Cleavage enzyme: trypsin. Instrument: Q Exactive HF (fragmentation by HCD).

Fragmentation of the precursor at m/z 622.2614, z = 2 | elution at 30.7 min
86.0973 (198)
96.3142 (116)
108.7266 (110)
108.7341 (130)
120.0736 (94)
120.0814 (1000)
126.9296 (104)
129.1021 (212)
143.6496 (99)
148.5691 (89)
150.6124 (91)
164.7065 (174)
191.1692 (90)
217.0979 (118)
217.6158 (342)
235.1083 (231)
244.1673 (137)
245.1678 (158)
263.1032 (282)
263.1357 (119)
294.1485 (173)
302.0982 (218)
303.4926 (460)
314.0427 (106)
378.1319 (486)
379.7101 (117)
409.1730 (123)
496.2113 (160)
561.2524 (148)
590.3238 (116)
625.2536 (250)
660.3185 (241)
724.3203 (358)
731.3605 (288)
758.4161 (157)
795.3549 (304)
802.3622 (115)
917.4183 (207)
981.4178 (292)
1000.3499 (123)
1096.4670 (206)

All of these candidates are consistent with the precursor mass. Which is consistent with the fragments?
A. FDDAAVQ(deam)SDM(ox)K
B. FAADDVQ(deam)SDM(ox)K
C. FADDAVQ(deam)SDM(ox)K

FDDAAVQ(deam)SDM(ox)K, listed as A. b and y ions that find a matching peak: 10 for A, 6 for B and 7 for C.

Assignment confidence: 99%
Marked peaks:
- imm(F), 120.0814
- b3, 378.1319
- y6, 724.3203
- y7, 795.3549
- y9, 981.4178
- y7-CH4SO, 731.3605
- b2, 263.1032
- y5, 625.2536
- y6-CH4SO, 660.3185
- a2, 235.1083
- internal-DDA, 302.0982
- y1-H2O, 129.1021
- y9-CH4SO, 917.4183
- y10, 1096.4670
- y2, 294.1485
- y4, 496.2113
- y5-CH4SO, 561.2524
- y3, 409.1730